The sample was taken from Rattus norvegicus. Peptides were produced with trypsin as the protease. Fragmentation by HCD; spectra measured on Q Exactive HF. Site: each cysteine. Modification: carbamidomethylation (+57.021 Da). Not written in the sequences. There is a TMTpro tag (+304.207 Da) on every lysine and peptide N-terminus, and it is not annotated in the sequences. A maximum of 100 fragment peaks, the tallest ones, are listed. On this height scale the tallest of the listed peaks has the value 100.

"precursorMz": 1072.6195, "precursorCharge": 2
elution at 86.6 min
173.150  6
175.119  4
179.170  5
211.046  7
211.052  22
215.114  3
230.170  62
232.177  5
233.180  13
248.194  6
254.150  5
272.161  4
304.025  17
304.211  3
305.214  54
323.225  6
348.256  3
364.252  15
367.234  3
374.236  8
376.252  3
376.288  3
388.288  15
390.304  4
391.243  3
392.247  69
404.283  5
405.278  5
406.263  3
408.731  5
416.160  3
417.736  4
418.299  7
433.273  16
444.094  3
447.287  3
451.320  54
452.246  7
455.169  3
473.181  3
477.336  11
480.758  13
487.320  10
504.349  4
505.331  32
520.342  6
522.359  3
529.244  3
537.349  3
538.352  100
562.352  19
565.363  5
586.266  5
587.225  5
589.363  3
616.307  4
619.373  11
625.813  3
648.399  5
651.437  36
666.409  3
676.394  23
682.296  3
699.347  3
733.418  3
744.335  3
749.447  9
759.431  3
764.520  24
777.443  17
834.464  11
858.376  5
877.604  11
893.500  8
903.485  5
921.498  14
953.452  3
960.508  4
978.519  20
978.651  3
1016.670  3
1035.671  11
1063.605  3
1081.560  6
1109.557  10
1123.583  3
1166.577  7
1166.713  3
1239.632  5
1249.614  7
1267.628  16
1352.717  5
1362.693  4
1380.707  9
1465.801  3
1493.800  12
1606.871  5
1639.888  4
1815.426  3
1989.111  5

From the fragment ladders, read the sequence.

Precursor neutral mass is 2143.224 Da (m/z 1072.6195, charge state 2+).

Stepping through the y ions from the C-terminus, beginning from water plus a proton (19.018):
y1 451.320: +432.302 = K(+304.21)
y2 538.352: +87.032 = S
y3 651.437: +113.085 = L/I
y4 764.520: +113.083 = L/I
y5 877.604: +113.084 = L/I
y6 978.651: +101.047 = T
y7 1035.671: +57.020 = G
y8 1166.713: +131.042 = M
y 1639.888: +473.175 = an unassigned stretch
What is left from the last y ion to MH+: 504.34 = an unassigned stretch

The b ladder begins at 1.007 (a proton) and is read from the N-terminus:
b1 392.247: +391.240 = S with the terminal +304.21
b2 505.331: +113.084 = L/I
b3 562.352: +57.021 = G
b4 619.373: +57.021 = G
b5 676.394: +57.021 = G
b6 777.443: +101.049 = T
b7 834.464: +57.021 = G
b8 921.498: +87.034 = S
b9 978.519: +57.021 = G
b10 1109.557: +131.038 = M
b11 1166.577: +57.020 = G
b12 1267.628: +101.051 = T
b13 1380.707: +113.079 = L/I
b14 1493.800: +113.093 = L/I
b15 1606.871: +113.071 = L/I
Step from the last b ion to MH+ less water: 519.35 = a gap that may be K(+304.21) + S (this step gives no order)

Result: SLGGGTGSGMGTLLISK, 2143.217 Da (calculated). Caveat: nothing in these steps tells L from I.

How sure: 99%
Annotation: 538.35 is y2, 392.25 is b1, 305.21 is intact tag, 451.32 is y1, 651.44 is y3, 505.33 is b2, 764.52 is y4, 676.39 is b5, 978.52 is b9, 562.35 is b3, 777.44 is b6, 1267.63 is b12, 364.25 is a1, 921.50 is b8, 1493.80 is b14, 619.37 is b4, 834.46 is b7, 477.34 is a2, 877.60 is y5, 1035.67 is y7, 487.32 is b2-H2O, 1109.56 is b10, 1380.71 is b13, 749.45 is a6, 893.50 is a8, 1166.58 is b11, 1249.61 is b12-H2O, 520.34 is y2-H2O, 1081.56 is a10, 254.15 is internal-GTL-H2O, 1239.63 is a12, 903.49 is b8-H2O, 1606.87 is b15, 648.40 is a5, 1352.72 is a13, 272.16 is internal-GTL, 960.51 is b9-H2O, 1362.69 is b13-H2O, 1639.89 is y15, 1063.61 is p-H2O++, 978.65 is y6, 1465.80 is a14, 1166.71 is y8, 759.43 is b6-H2O